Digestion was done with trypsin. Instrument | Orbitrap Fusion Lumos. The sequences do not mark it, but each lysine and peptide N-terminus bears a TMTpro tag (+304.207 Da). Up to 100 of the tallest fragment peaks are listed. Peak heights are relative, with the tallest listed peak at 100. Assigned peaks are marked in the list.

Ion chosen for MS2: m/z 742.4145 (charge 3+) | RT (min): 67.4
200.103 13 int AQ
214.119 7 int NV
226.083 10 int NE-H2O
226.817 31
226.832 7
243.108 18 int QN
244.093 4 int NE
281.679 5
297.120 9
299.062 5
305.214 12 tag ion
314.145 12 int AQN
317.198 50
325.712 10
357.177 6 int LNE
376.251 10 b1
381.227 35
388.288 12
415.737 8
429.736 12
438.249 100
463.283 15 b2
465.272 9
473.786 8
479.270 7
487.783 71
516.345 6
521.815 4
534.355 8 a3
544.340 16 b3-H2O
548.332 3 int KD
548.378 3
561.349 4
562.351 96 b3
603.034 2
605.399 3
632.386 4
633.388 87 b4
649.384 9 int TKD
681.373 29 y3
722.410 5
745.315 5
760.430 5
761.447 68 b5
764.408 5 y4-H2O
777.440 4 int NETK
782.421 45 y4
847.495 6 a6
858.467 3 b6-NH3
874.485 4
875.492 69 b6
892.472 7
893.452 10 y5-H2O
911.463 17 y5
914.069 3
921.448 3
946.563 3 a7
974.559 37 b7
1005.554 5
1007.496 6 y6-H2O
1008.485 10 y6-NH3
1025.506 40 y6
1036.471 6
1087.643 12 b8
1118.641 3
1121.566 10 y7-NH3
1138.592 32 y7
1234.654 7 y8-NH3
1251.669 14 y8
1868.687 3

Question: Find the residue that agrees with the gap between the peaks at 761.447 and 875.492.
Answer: The spacing of 114.045 matches asparagine (N), whose residue mass is 114.043.

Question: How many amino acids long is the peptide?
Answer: It contains 15 residues.

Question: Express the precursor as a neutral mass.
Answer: 2224.222 Da; that is (m/z − 1.00728) times 3.

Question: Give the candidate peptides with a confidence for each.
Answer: ASVAQNVILNETKDD
Probability: 0.99

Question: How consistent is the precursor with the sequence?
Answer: The calculated m/z comes out at 742.4138, for an error of +0.9 ppm.

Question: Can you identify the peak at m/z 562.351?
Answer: mz=562.351; ion=b3; description=the first 3 residues (ASV), charge 1+